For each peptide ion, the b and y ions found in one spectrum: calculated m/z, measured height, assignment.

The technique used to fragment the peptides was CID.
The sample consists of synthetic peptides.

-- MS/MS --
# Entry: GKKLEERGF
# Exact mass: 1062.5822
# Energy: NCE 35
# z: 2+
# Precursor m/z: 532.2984
质荷比,相对强度,归属
166.09,1,y1
186.12,26,b2
223.11,2,y2
254.63,1,y4^2
314.22,10,b3
379.21,7,y3
421.25,11,b7^2
427.30,14,b4
439.74,100,y7^2
449.76,9,b8^2
503.79,6,y8^2
508.25,47,y4
556.35,14,b5
637.29,64,y5
685.39,3,b6
750.38,89,y6
878.47,48,y7
898.51,1,b8

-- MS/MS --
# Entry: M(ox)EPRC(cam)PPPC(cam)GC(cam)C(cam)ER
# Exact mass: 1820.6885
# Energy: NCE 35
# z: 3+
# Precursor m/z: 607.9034
质荷比,相对强度,归属
175.12,1,y1
265.62,1,b4^2
277.09,7,b2
304.16,1,y2
312.62,1,y4^2
341.13,1,y5^2
345.64,3,b5^2
374.14,1,b3
394.16,17,b6^2
442.69,27,b7^2
464.19,3,y3
469.67,4,y7^2
491.22,10,b8^2
518.19,6,y8^2
530.24,3,b4
566.72,22,y9^2
571.23,13,b9^2
599.74,16,b10^2
624.22,4,y4
646.74,4,y10^2
679.76,1,b11^2
681.24,22,y5
690.27,20,b5
724.79,1,y11^2
759.77,1,b12^2
773.31,100,y12^2
787.32,3,b6
824.30,3,b13^2
837.83,3,y13^2
841.27,15,y6
884.38,1,b7
938.33,34,y7
981.43,1,b8
1035.38,7,y8
1132.43,1,y9
1141.46,1,b9
1198.48,1,b10

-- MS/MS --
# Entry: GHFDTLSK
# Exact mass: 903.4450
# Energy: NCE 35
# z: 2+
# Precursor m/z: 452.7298
质荷比,相对强度,归属
147.11,6,y1
195.09,45,b2
229.10,2,b4^2
234.14,12,y2
282.16,1,y5^2
336.16,3,b6^2
342.16,18,b3
347.23,4,y3
379.68,2,b7^2
424.22,19,y7^2
448.28,4,y4
457.18,1,b4
558.23,2,b5
563.30,31,y5
671.31,10,b6
710.37,100,y6
758.35,14,b7
847.43,1,y7

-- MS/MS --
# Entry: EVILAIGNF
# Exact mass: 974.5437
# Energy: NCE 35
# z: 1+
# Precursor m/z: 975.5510
质荷比,相对强度,归属
280.13,2,y2
337.15,2,y3
342.20,6,b3
450.23,13,y4
455.29,8,b4
521.27,24,y5
526.32,93,b5
634.36,24,y6
639.41,100,b6
696.43,46,b7
747.44,19,y7
810.47,99,b8
846.51,2,y8

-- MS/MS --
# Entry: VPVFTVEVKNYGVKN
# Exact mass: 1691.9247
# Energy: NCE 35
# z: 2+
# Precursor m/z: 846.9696
质荷比,相对强度,归属
261.16,15,y2
296.20,7,b3
360.22,4,y3
417.25,11,y4
443.27,12,b4
461.26,1,y8^2
500.30,4,b9^2
544.31,29,b5
557.32,2,b10^2
575.32,2,y10^2
580.31,18,y5
643.38,27,b6
667.36,7,b12^2
694.35,49,y6
699.37,41,y12^2
716.90,21,b13^2
748.91,22,y13^2
772.42,94,b7
780.94,100,b14^2
797.44,94,y14^2
822.45,60,y7
871.49,54,b8
921.52,51,y8
999.59,20,b9
1050.56,73,y9
1113.63,16,b10
1149.63,43,y10
1250.67,56,y11
1276.69,23,b11
1333.72,24,b12
1397.74,32,y12
1432.78,99,b13
1496.81,15,y13
1560.88,1,b14
1593.86,1,y14

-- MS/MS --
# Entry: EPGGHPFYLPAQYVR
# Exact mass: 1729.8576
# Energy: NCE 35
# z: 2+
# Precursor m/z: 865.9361
质荷比,相对强度,归属
274.19,1,y2
437.25,1,y3
478.20,11,b5
505.28,1,y8^2
548.27,1,b10^2
565.31,1,y4
575.26,1,b6
627.34,2,y10^2
636.35,4,y5
647.81,1,b12^2
695.87,3,y11^2
722.33,3,b7
724.38,2,y12^2
729.35,1,b13^2
733.40,34,y6
752.89,29,y13^2
778.88,1,b14^2
801.41,65,y14^2
846.48,16,y7
885.39,4,b8
998.47,9,b9
1009.55,12,y8
1095.53,1,b10
1156.61,4,y9
1166.56,1,b11
1253.67,100,y10
1294.62,1,b12
1390.73,1,y11
1447.75,1,y12
1457.68,1,b13
1504.77,1,y13
1556.75,2,b14

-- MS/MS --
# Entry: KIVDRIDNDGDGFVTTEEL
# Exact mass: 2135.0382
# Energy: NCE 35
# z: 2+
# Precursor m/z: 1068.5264
质荷比,相对强度,归属
341.25,1,b3
390.19,2,y3
456.28,10,b4
491.23,3,y4
535.29,1,b9^2
592.28,8,y5
612.38,9,b5
621.31,1,b11^2
691.35,5,y6
723.35,5,b13^2
725.47,15,b6
772.89,13,b14^2
823.41,16,b15^2
838.42,5,y7
840.49,57,b7
873.94,9,b16^2
895.44,13,y8
898.40,4,y16^2
938.46,44,b17^2
947.94,3,y17^2
954.54,11,b8
1002.98,100,b18^2
1004.48,23,y18^2
1010.47,2,y9
1067.49,1,y10
1069.56,1,b9

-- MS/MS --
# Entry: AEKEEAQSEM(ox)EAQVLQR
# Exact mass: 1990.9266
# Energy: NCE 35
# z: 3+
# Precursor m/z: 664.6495
质荷比,相对强度,归属
201.09,1,b2
258.17,3,y4^2
294.14,1,b5^2
303.18,32,y2
322.20,2,y5^2
329.18,4,b3
357.72,2,y6^2
393.69,2,b7^2
416.26,79,y3
422.24,1,y7^2
437.20,2,b8^2
458.22,11,b4
495.76,28,y8^2
501.72,7,b9^2
515.33,53,y4
560.28,6,y9^2
575.24,18,b10^2
587.27,22,b5
603.79,38,y10^2
639.76,21,b11^2
643.39,100,y5
658.30,11,b6
667.82,1,y11^2
675.28,20,b12^2
703.34,13,y12^2
714.43,35,y6
739.31,55,b13^2
767.86,8,y13^2
786.36,42,b7
788.84,80,b14^2
843.47,31,y7
845.39,76,b15^2
873.39,10,b8
896.43,7,y15^2
960.95,1,y16^2
990.50,20,y8
1002.44,19,b9
1119.55,3,y9
1149.47,4,b10
1206.58,2,y10
1278.52,3,b11
1349.55,3,b12
1477.61,1,b13
1689.76,1,b15

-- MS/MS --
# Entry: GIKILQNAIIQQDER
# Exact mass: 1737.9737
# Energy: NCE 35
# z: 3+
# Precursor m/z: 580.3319
质荷比,相对强度,归属
171.11,1,b2
175.12,2,y1
210.10,1,y3^2
263.19,2,b5^2
274.13,2,y4^2
299.21,5,b3
304.16,16,y2
327.22,1,b6^2
338.16,16,y5^2
384.24,14,b7^2
394.70,44,y6^2
412.29,4,b4
419.19,72,y3
419.76,72,b8^2
451.24,8,y7^2
476.30,81,b9^2
525.38,8,b5
532.84,63,b10^2
543.78,6,y9^2
547.25,62,y4
596.87,9,b11^2
653.43,8,b6
660.90,30,b12^2
664.35,1,y11^2
675.31,89,y5
718.42,14,b13^2
720.89,1,y12^2
767.48,5,b7
782.94,14,b14^2
784.94,2,y13^2
788.39,100,y6
838.51,57,b8
841.48,1,y14^2
901.47,12,y7
951.60,60,b9
972.51,1,y8
1064.68,16,b10
1086.55,1,y9
1192.74,2,b11
1214.61,1,y10

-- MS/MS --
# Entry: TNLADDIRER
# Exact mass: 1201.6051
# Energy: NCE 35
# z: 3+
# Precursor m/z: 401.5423
质荷比,相对强度,归属
175.12,12,y1
216.10,21,b2
230.63,1,y3^2
287.18,88,y4^2
304.16,2,y2
329.18,7,b3
344.69,11,y5^2
400.22,1,b4
402.20,3,y6^2
437.72,47,y7^2
450.23,1,b8^2
460.26,1,y3
494.26,100,y8^2
514.75,1,b9^2
515.25,2,b5
551.29,9,y9^2
573.35,1,y4
630.27,9,b6
688.37,2,y5
743.36,1,b7
803.40,1,y6
874.44,1,y7

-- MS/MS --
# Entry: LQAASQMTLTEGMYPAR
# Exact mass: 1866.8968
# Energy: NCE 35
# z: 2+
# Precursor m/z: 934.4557
质荷比,相对强度,归属
313.19,5,b3
343.21,54,y3
384.22,4,b4
471.26,4,b5
506.27,77,y4
519.26,1,y9^2
569.78,1,y10^2
599.31,9,b6
635.30,1,y11^2
637.31,16,y5
694.33,100,y6
699.33,1,y12^2
730.36,17,b7
742.85,2,y13^2
778.37,2,y14^2
813.88,20,y15^2
823.38,54,y7
831.40,12,b8
877.91,4,y16^2
924.42,90,y8
944.49,12,b9
1037.51,48,y9
1045.53,14,b10
1138.56,98,y10
1174.58,28,b11
1231.60,10,b12
1269.60,64,y11
1362.64,53,b13
1397.66,30,y12
1484.69,48,y13
1525.70,74,b14
1555.72,22,y14
1626.76,33,y15
1693.79,7,b16